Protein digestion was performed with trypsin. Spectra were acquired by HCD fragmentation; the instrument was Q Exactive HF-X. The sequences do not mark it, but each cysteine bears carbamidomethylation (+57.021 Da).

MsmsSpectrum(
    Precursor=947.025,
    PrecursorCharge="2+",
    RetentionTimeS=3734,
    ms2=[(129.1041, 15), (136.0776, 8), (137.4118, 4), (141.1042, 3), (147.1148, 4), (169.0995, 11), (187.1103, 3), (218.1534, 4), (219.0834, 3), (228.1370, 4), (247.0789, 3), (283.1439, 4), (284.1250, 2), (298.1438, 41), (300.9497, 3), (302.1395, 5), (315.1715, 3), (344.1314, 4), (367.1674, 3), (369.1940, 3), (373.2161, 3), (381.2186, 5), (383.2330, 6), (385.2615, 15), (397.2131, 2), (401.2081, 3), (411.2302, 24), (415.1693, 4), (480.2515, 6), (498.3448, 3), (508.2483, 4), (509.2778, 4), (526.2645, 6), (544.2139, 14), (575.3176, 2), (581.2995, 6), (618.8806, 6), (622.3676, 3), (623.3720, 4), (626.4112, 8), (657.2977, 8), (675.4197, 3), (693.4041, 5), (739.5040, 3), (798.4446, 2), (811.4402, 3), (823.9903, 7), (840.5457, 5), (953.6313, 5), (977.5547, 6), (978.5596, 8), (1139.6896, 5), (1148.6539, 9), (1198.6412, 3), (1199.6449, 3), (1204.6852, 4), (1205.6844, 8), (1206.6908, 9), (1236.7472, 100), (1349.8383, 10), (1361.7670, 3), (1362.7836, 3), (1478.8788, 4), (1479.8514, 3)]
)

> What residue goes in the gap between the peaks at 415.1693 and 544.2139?
The step is 129.0446; glutamate (E) has residue mass 129.0426 and matches it.

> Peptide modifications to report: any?
No modification to report.

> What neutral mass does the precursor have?
The calculation (m/z − 1.00728) × 2 returns 1892.035 Da.

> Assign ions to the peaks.
int(PA-CO) = 141.1042, int(PA) = 169.0995, a2 = 219.0834, b2 = 247.0789, int(PAE) = 298.1438, b3 = 344.1314, y3 = 385.2615, int(ELPG) = 397.2131, int(GELT) = 401.2081, int(PAEL) = 411.2302, b4 = 415.1693, y4 = 498.3448, b5 = 544.2139, y12(2+) = 618.8806, y6 = 626.4112, b6 = 657.2977, y13(2+) = 675.4197, y7 = 739.5040, y16(2+) = 823.9903, y8 = 840.5457, y9 = 953.6313, y11 = 1139.6896, y12 = 1236.7472, y13 = 1349.8383, y14 = 1478.8788

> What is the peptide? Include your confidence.
DMPAELPGELTIGAIPIR
Confidence: high

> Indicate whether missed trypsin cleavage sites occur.
No missed cleavages.

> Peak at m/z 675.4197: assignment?
Peak at m/z 675.4197, assigned y13(2+): the last 13 residues (LPGELTIGAIPIR), charge 2+.

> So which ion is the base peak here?
m/z 1236.7472 is labelled y12, which refers to the last 12 residues (PGELTIGAIPIR), charge 1+.